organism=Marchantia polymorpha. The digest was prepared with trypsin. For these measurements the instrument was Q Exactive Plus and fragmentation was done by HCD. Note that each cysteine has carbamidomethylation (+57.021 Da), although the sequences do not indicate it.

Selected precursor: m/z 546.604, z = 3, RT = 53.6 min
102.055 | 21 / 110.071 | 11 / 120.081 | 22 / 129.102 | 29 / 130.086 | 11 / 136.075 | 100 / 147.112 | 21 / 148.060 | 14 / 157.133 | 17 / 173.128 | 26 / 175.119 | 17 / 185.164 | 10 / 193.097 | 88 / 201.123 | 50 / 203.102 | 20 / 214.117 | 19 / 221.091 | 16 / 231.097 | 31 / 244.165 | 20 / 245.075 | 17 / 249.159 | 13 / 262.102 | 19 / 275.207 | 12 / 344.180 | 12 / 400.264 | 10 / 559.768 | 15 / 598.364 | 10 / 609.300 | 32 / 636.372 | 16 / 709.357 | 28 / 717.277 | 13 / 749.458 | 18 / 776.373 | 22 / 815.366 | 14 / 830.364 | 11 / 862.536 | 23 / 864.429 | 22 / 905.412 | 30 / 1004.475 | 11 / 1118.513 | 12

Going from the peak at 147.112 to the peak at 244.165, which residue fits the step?
Difference 97.053, in line with proline (P) (residue mass 97.053).

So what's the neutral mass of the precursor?
The calculation (m/z − 1.00728) × 3 returns 1636.790 Da.

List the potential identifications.
GYSIVNVECTDRPK
Conf.: 0.99
Lower-ranked matches: -

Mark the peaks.
102.055 imm(E); 129.102 y1-H2O; 130.086 y1-NH3; 136.075 imm(Y); 147.112 y1; 173.128 internal SI-CO; 193.097 a2; 201.123 internal SI; 214.117 internal VN; 221.091 b2; 244.165 y2; 400.264 y3; 559.768 y9 2+; 609.300 y10 2+; 709.357 y12 2+; 776.373 y6; 905.412 y7; 1004.475 y8; 1118.513 y9